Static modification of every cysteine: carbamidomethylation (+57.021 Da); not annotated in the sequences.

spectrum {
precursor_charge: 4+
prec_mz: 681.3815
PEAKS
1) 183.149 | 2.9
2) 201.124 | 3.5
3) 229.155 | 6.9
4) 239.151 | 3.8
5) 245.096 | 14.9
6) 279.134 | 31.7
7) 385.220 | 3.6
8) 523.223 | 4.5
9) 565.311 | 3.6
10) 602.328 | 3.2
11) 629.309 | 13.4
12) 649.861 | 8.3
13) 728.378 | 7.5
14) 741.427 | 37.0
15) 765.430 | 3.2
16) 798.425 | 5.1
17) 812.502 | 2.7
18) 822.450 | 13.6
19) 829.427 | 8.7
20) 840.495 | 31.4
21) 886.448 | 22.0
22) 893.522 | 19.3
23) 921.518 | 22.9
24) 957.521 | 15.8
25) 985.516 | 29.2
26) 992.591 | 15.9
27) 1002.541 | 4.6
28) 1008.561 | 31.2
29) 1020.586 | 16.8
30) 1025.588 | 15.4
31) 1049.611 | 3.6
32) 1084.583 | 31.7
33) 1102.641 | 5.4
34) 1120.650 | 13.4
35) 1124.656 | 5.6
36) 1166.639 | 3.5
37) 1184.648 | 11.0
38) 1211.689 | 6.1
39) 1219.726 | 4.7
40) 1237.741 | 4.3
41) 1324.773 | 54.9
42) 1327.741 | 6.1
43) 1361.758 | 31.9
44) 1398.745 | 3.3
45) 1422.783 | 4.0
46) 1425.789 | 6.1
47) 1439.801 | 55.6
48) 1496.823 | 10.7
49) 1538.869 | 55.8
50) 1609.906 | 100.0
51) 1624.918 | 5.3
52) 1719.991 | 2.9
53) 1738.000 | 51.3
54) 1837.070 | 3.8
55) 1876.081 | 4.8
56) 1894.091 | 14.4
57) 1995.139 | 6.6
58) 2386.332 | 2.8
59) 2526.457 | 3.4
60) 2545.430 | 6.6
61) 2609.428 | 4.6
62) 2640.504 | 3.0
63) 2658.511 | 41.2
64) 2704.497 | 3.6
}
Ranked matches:
- VREPM[+15.9949]VTGVKAVDSLVPIGRGQREL (99%)
Chemical formula: C117H204N36O36S; Calculated monoisotopic mass: 2721.4960 Da; Intensity explained: 67%; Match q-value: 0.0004; Termini: one end was not made by the enzyme; Stretches of unproven order: V1-E3, P4-M5, P17-R20, G21-L25
Peak annotations:
602.328,y5
1025.588,y9
1124.656,y10
1237.741,y11
1324.773,y12
1439.801,y13
1538.869,y14
1609.906,y15
1738.000,y16
1837.070,y17
1894.091,y18
1995.139,y19
385.220,b3
629.309,b5
728.378,b6
829.427,b7
886.448,b8
985.516,b9
1184.648,b11
1398.745,b13
798.425,y7-NH3
1008.561,y9-NH3
1219.726,y11-H2O
1422.783,y13-NH3
1719.991,y16-H2O
1876.081,y18-H2O
239.151,b2-NH3
565.311,b5-CH4SO
765.430,b7-CH4SO
822.450,b8-CH4SO
921.518,b9-CH4SO
1049.611,b10-CH4SO
1120.650,b11-CH4SO
1166.639,b11-H2O
957.521,a9
1361.758,precursor(2+)
201.124,VT internal
245.096,PM[+15.9949] internal

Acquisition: The sample was obtained from Caenorhabditis elegans. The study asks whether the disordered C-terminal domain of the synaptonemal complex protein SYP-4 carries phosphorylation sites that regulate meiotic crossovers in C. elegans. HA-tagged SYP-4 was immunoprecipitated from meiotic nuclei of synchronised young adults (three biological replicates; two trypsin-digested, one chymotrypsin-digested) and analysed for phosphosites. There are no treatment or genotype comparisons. Conditions of this sample: strain: syp-4::ha(ie29); gfp::cosa-1(meIs8); genotype: HA-tagged SYP-4, GFP-tagged COSA-1; material: meiotic nuclei from germline; time: young adult (48 hours after L1); medium: peptone-enriched nematode growth medium with E. coli OP50; treatment: bait: anti-HA antibody (SYP-4::HA); extract: anti-HA immunoprecipitation, in-gel digestion. The digestion used chymotrypsin.